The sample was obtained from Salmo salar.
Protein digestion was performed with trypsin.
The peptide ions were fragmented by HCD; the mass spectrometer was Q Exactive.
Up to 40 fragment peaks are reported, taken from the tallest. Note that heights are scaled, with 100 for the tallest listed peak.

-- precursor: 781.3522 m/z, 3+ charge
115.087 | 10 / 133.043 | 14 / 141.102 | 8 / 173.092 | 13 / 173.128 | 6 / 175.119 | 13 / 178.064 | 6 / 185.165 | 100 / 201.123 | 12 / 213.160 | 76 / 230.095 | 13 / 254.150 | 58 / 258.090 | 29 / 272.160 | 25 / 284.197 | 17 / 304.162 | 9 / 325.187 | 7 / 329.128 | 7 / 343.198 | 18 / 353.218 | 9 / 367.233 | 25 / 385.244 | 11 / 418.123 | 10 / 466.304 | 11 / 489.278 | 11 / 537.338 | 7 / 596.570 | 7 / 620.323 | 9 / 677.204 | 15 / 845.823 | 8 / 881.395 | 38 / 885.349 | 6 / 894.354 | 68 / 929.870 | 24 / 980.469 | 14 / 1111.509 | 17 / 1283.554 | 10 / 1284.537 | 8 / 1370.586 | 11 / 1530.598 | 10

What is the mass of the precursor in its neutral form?
Computed: 2341.035 Da. Method: (m/z − 1.00728) × 3.

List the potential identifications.
IVATVAPC[Carbamidomethyl]C[Carbamidomethyl]SGDMVTC[Carbamidomethyl]MK[Carbamidomethyl]ER
Posterior probability: 0.90

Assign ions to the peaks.
133.043 is immonium C(cam), 173.092 is internal AT, 173.128 is internal TV-CO, 175.119 is y1, 185.165 is a2, 201.123 is internal TV, 213.160 is b2, 230.095 is internal PC[Carbamidomethyl]-CO, 254.150 is internal VAT-H2O, 258.090 is internal PC[Carbamidomethyl], 272.160 is internal VAT, 284.197 is b3, 304.162 is y2, 329.128 is internal APC[Carbamidomethyl], 343.198 is internal ATVA, 367.233 is b4-H2O, 385.244 is b4, 418.123 is internal PC[Carbamidomethyl]C[Carbamidomethyl], 466.304 is b5-H2O, 489.278 is y3, 537.338 is b6-H2O, 620.323 is y4, 677.204 is internal PC[Carbamidomethyl]C[Carbamidomethyl]SGD, 845.823 is y13++, 881.395 is y6, 885.349 is y14-H2O++, 894.354 is y14++, 929.870 is y15++, 980.469 is y7, 1111.509 is y8, 1283.554 is y10, 1370.586 is y11

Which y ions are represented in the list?
y1, y2, y3, y4, y6, y7, y8, y10, y11, y13, y14 and y15.

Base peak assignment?
m/z 185.165 is identified as a2, representing the first 2 residues (IV), charge 1+, minus CO.

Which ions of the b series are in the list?
b2, b3 and b4.

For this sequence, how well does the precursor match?
Since the calculated m/z is 781.3525, the error works out to -0.4 ppm.